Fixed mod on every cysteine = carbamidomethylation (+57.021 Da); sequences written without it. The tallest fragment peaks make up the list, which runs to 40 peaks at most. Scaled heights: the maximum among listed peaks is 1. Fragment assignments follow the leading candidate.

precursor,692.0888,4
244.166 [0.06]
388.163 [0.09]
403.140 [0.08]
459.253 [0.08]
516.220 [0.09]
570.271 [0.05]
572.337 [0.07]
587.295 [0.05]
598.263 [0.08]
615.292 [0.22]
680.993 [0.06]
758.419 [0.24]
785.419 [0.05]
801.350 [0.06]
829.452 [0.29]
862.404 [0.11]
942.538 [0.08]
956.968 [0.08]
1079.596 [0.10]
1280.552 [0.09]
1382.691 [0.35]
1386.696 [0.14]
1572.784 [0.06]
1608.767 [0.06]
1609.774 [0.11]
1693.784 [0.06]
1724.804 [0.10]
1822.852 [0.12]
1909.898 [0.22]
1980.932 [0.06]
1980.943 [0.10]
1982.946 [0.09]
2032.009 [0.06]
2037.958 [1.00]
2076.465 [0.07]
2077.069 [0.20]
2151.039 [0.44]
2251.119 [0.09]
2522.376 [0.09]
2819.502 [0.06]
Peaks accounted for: no ion series assigned
Candidate: no confident match
Measured neutral mass: 2764.326 Da

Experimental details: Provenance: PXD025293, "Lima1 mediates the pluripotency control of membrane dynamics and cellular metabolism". This one is from Mus musculus. Proximity-biotinylated lysates (1 mg) digested with LysC/trypsin; biotinylated peptides enriched with anti-biotin antibody beads; C18 Stage tips; nanoElute C18 90 min gradient; timsTOF Pro positive mode PASEF. Recorded for this sample: treatment: proximity-dependent biotinylation of Lima1 interactors; extract: anti-biotin antibody enrichment of biotinylated peptides. The peptides result from digestion with trypsin. Instrument: timsTOF Pro. Note that fragments of known charge are reported as if singly charged.